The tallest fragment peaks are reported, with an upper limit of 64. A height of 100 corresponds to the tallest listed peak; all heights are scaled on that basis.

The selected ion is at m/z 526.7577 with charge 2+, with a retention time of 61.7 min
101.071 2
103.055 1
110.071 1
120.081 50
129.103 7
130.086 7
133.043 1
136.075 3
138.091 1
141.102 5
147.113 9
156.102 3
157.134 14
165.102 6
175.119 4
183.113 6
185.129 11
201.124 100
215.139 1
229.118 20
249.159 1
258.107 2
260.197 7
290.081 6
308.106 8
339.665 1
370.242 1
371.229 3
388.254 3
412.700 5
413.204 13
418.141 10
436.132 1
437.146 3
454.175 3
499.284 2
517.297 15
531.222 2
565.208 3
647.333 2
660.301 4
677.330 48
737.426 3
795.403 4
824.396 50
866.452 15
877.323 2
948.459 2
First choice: DLFC(cam)EQLK (very strong, 99%)
Modifications: carbamidomethylation on C4; Precursor error: +0.0 ppm; Bonds covered: 6 of 7; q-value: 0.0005; Measured neutral mass: 1051.501 Da; Residues the ladder does not order: D1-L2
Ions assigned: {"101.07": "Imm-Q", "120.08": "Imm-F", "129.10": "y1-H2O", "130.09": "y1-NH3", "133.04": "Imm-C(cam)", "147.11": "y1", "201.12": "a2", "229.12": "b2", "258.11": "internal-EQ", "260.20": "y2", "290.08": "internal-C(cam)E", "308.11": "internal-FC(cam)", "370.24": "y3-H2O", "371.23": "y3-NH3", "388.25": "y3", "412.70": "y6++", "418.14": "internal-C(cam)EQ", "437.15": "internal-FC(cam)E", "499.28": "y4-H2O", "517.30": "y4", "531.22": "internal-C(cam)EQL", "565.21": "internal-FC(cam)EQ", "660.30": "y5-NH3", "677.33": "y5", "824.40": "y6"}

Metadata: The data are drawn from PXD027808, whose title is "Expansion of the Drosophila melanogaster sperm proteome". Material from Drosophila melanogaster was analysed. Conditions of this sample: strain: w1118; material: sperm from seminal vesicles; time: 7 days old; medium: cornmeal medium. Proteins were subjected to digestion with trypsin. Acquisition instrument: Q Exactive.